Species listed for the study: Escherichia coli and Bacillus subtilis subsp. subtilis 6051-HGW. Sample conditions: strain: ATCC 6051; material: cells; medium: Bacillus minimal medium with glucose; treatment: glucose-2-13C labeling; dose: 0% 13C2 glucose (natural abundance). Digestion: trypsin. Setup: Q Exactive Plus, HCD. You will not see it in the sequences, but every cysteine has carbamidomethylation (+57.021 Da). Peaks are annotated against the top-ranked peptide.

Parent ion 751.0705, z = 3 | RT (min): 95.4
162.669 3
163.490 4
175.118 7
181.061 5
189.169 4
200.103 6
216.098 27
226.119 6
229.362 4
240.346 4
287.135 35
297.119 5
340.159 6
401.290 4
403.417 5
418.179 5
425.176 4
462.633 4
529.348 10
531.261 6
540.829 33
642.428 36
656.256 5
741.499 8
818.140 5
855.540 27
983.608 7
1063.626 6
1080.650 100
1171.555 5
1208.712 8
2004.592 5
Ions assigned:
y1: 175.118
int QA: 200.103
b2: 216.098
int QP: 226.119
b3: 287.135
int PQN: 340.159
y3: 401.290
b4: 418.179
y4: 529.348
b5: 531.261
y9++: 540.829
y5: 642.428
y6: 741.499
y7: 855.540
y8: 983.608
y9-NH3: 1063.626
y9: 1080.650
b11: 1171.555
y10: 1208.712
Putative peptide: SQAMLAQANQQPQNVLQLLR
Reliability: 99%
Matched intensity: 86%
Bond coverage: 13 of 19
Specificity: one end was not made by the enzyme
Order taken from the database: S1-Q2, A6-Q10